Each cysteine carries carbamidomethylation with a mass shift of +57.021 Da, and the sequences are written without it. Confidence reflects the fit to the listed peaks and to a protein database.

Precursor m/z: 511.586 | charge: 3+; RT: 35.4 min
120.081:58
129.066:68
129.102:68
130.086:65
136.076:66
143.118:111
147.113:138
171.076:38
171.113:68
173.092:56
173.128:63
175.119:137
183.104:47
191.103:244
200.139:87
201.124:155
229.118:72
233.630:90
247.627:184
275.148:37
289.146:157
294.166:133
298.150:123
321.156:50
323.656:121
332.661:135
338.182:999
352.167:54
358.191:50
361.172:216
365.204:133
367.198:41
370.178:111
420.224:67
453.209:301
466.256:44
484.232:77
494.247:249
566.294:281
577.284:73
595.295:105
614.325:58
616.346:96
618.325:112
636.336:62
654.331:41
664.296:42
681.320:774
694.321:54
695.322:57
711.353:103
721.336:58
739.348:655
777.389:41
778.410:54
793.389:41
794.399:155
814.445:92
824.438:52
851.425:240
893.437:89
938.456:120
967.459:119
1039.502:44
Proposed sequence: RHAETSGLDIDYR
P(correct): 99%
PTMs: none
Chemical formula: C64H101N21O23
Calculated monoisotopic mass: 1531.7379 Da
Intensity explained: 74%
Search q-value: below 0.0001
Protein: Ubiquinone biosynthesis O-methyltransferase (ubiG, A0ABX6END4)
Precursor neutral mass: 1531.736 Da
Fragment annotation: imm Y (136.076), internal-GL-CO (143.118), internal-GL (171.113), y1 (175.119), b3 2+ (183.104), internal-LD-CO (201.124), internal-LD (229.118), b4 2+ (247.627), b5-H2O 2+ (289.146), b2 (294.166), b5 2+ (298.150), y2-NH3 (321.156), b6-H2O 2+ (332.661), y2 (338.182), b7-H2O 2+ (361.172), b3 (365.204), b7 2+ (370.178), y3 (453.209), b9 2+ (484.232), b4 (494.247), y4 (566.294), b5-H2O (577.284), b5 (595.295), y5-NH3 (664.296), y5 (681.320), a7 (711.353), b7-H2O (721.336), b7 (739.348), y6 (794.399), y7 (851.425), y8 (938.456), b9 (967.459), y9 (1039.502)

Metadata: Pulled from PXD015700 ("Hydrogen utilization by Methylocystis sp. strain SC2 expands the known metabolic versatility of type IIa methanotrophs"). The sample was sourced from Methylocystis hydrogenophila. Conditions of this sample: strain: SC2; material: cells. Digestion protease: trypsin. Instrument | Q Exactive.